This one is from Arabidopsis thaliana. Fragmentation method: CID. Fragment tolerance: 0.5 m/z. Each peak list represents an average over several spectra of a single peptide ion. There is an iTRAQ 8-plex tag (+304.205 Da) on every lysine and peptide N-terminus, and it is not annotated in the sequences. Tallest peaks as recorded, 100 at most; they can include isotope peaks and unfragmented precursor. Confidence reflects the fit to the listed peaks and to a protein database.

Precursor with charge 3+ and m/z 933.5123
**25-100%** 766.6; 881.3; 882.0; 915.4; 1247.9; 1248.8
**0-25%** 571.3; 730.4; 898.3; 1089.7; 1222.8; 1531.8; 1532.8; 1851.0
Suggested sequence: TGFSAINLIYFFTAGPDEVK (60%)
Fragment ions: 766.6: b(11) 2+ | 881.3: b(6) | 1531.8: b(11) | 1851.0: b(14) | 1532.8: b(11) isotope